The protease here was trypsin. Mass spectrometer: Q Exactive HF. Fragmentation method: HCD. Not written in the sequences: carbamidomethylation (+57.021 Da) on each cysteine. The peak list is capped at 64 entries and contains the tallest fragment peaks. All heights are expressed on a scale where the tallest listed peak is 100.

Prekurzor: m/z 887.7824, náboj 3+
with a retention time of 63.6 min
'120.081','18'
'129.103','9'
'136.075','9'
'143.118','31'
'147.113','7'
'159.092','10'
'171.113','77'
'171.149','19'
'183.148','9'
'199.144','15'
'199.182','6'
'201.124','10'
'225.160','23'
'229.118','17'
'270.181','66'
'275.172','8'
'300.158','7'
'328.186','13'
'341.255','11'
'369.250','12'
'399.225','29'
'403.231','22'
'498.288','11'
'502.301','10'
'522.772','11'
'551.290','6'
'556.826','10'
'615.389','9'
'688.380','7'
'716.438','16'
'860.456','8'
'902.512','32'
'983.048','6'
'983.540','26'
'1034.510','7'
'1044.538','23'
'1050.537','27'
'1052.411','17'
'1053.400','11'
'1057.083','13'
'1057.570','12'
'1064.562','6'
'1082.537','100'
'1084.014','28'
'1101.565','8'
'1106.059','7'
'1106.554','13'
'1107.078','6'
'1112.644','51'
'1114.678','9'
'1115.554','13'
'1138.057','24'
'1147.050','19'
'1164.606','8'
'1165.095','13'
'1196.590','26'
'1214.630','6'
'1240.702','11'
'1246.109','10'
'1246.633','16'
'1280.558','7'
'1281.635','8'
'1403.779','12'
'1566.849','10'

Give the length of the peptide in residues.
Residues: 24.

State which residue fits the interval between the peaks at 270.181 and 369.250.
Difference 99.069, in line with valine (V) (residue mass 99.068).

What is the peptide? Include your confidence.
1. VAVVEPSEM(+15.99)HYYQPIWTLVGAGAK (highly likely)

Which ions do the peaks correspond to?
129.103 -> y1-H2O, 136.075 -> immonium Y, 143.118 -> a2, 147.113 -> y1, 159.092 -> immonium W, 171.113 -> b2, 171.149 -> internal-VV-CO, 199.144 -> internal-VV, 201.124 -> y2-NH3, 229.118 -> internal-VE, 270.181 -> b3, 275.172 -> y3, 328.186 -> internal-VVE, 341.255 -> a4, 369.250 -> b4, 399.225 -> internal-AVVE, 403.231 -> y5, 498.288 -> b5, 502.301 -> y6, 556.826 -> y11++, 615.389 -> y7, 716.438 -> y8, 902.512 -> y9, 1050.537 -> y19-CH4SO++, 1082.537 -> y19++, 1112.644 -> y11, 1138.057 -> y20-H2O++, 1147.050 -> y20++, 1196.590 -> y21++, 1240.702 -> y12, 1246.109 -> y22++, 1281.635 -> y23++, 1403.779 -> y13, 1566.849 -> y14

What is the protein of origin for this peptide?
Sulfide:quinone oxidoreductase, mitochondrial (sqor, A0A8D3AGT1), residues 69 to 92; it is shared, with other genes numbering 1.

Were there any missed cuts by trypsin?
No.

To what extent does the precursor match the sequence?
We calculate m/z 887.7842, so the error is -2.1 ppm.

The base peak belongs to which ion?
The signal at m/z 1082.537 is annotated y19++: the last 19 residues (PSEMHYYQPIWTLVGAGAK), charge 2+.